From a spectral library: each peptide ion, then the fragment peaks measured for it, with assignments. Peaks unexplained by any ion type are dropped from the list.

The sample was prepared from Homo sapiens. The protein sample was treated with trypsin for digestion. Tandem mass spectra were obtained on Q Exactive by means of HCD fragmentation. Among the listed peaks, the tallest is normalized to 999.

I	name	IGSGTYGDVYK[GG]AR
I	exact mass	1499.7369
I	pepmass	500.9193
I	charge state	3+
Ion m/z | Rel. Int. | ion
136.08 | 999 | Y immonium
143.12 | 238 | a2+
145.06 | 92 | internal GS
171.11 | 287 | b2+
175.12 | 328 | y1+
187.11 | 159 | internal DV-CO
215.10 | 85 | internal DV
246.16 | 292 | y2+
326.18 | 94 | y4++
336.12 | 137 | internal YGD
488.29 | 463 | y3+
651.36 | 829 | y4+
750.43 | 254 | y5+
865.46 | 132 | y6+
922.48 | 409 | y7+
1085.55 | 141 | y8+
Match confidence: 99%

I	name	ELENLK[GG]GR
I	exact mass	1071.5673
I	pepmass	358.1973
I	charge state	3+
Ion m/z | Rel. Int. | ion
102.06 | 365 | a1+
175.12 | 324 | y1+
215.14 | 301 | a2+
225.12 | 184 | b2-H2O+
232.14 | 999 | y2+
243.13 | 106 | b2+
294.18 | 127 | y4++
474.28 | 263 | y3+
Match confidence: 99%

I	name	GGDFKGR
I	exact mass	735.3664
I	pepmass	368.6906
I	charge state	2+
Ion m/z | Rel. Int. | ion
115.05 | 200 | b2+
120.08 | 569 | F immonium
175.12 | 224 | y1+
232.14 | 999 | y2+
254.16 | 236 | y4++
311.67 | 124 | y5++
331.17 | 91 | y6-H2O++
340.18 | 104 | y6++
360.24 | 166 | y3+
507.31 | 85 | y4+
622.33 | 176 | y5+
Match confidence: 99%

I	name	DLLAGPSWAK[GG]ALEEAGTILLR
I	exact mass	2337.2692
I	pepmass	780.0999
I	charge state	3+
Ion m/z | Rel. Int. | ion
157.13 | 58 | internal LA-CO
159.09 | 84 | W immonium
175.12 | 219 | y1+
185.13 | 85 | internal LA
199.18 | 98 | internal LL-CO
201.12 | 750 | a2+
215.14 | 52 | internal TI
227.18 | 79 | internal LL
229.12 | 999 | b2+
288.20 | 105 | y2+
314.18 | 56 | internal AK[GG]
342.20 | 422 | b3+
401.29 | 158 | y3+
413.24 | 73 | b4+
470.26 | 54 | b5+
514.37 | 99 | y4+
615.42 | 80 | y5+
672.44 | 451 | y6+
743.48 | 296 | y7+
872.52 | 289 | y8+
935.02 | 66 | y16++
963.53 | 65 | y17++
1001.57 | 330 | y9+
1114.65 | 202 | y10+
1185.69 | 260 | y11+
1427.82 | 94 | y12+
1498.86 | 68 | y13+
Match confidence: 99%